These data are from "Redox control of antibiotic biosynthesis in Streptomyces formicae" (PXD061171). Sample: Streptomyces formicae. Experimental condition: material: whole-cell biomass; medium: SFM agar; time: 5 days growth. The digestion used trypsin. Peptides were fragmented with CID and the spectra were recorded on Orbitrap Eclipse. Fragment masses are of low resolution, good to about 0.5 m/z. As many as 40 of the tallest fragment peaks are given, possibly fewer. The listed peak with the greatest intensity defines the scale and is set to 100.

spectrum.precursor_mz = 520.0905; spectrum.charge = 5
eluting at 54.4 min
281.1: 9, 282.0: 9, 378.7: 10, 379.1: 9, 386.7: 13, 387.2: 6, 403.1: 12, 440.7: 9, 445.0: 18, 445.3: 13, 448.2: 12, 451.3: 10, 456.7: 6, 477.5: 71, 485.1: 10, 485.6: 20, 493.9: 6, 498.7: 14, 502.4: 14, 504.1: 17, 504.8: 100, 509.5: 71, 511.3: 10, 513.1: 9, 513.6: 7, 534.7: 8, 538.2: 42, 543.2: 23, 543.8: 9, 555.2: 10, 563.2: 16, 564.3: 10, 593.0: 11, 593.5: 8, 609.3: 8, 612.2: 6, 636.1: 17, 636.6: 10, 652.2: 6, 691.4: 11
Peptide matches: {"(+304.21)-RVPDLHGK(+304.21)PPAEQDWSR": "90%"}
Modified residues: a TMTpro tag on the N-terminus and a TMTpro tag on K8; Elemental formula: C103[13C]14H184N30[15N]4O32; Monoisotopic mass: 2595.4167 Da; Precursor error: -0.2 ppm; Stretches of unproven order: R1-D4, L5-K8, P9-E12, W15-R17
Fragment matches: y3 448.2 | y4 563.2 | y5 691.4 | y13³⁺ 609.3 | b4²⁺ 386.7 | b8³⁺ 504.8